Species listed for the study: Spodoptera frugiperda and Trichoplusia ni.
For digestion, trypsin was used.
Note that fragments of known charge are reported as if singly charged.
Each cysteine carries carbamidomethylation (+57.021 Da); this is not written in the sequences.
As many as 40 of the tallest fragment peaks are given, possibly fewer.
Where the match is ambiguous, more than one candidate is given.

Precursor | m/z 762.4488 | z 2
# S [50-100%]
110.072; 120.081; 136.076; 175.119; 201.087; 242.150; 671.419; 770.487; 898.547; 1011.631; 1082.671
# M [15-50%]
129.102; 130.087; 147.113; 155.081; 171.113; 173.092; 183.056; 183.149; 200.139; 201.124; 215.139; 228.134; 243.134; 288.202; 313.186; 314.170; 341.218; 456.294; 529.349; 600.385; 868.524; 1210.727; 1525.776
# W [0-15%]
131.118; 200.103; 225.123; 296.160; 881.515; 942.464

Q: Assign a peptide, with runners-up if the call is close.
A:
1. AELQALQVAAAGLLR, probability 99%

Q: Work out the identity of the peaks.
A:
y1 175.119
y2 288.202
y5 529.349
y6 600.385
y7 671.419
y8 770.487
y9 898.547
y10 1011.631
y11 1082.671
y12 1210.727
b2 201.087
b3 314.170
y9-NH3 881.515
b3-H2O 296.160
a2 173.092
internal-VA 171.113
internal-QA 200.103
internal-QV-CO 200.139
internal-EL-CO 215.139
internal-EL-H2O 225.123
internal-QV 228.134
internal-LQ 242.150
internal-EL 243.134
internal-LQA 313.186
internal-LQV 341.218

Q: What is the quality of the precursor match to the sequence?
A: Compared with the calculated m/z (762.4488), the error amounts to -0.1 ppm.